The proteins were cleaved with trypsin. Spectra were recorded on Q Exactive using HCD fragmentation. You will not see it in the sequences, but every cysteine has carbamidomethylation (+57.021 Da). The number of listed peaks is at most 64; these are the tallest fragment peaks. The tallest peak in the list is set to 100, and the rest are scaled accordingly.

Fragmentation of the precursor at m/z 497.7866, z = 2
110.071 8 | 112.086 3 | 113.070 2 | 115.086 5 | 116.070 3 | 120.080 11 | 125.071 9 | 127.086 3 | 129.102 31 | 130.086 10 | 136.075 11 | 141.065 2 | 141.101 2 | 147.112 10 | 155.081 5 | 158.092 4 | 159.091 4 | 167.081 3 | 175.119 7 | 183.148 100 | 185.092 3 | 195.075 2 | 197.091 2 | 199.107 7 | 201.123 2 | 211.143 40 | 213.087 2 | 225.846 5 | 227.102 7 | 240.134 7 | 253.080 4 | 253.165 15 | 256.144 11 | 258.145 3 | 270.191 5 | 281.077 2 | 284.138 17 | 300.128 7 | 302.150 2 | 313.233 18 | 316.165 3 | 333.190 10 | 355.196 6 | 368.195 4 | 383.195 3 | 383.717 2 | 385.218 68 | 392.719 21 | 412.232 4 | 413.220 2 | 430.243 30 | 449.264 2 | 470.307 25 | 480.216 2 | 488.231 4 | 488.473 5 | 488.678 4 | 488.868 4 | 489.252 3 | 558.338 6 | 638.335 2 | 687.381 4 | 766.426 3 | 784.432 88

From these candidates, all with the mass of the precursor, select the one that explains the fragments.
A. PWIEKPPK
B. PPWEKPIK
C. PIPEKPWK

PIPEKPWK, listed as C. b and y ions that find a matching peak: 3 for A, 4 for B and 9 for C.

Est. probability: 99%
Matched peaks:
- y1-H2O, 129.102
- y1-NH3, 130.086
- y1, 147.112
- immonium W, 159.091
- a2, 183.148
- int. PE-CO, 199.107
- b2, 211.143
- int. PE, 227.102
- int. EK-H2O, 240.134
- int. PW-CO, 256.144
- int. EK, 258.145
- int. PW, 284.138
- y2-NH3, 316.165
- y2, 333.190
- int. PEK, 355.196
- y6-H2O²⁺, 383.717
- y6²⁺, 392.719
- y3-H2O, 412.232
- y3-NH3, 413.220
- y3, 430.243
- y7²⁺, 449.264
- y4, 558.338
- y5, 687.381
- y6-H2O, 766.426
- y6, 784.432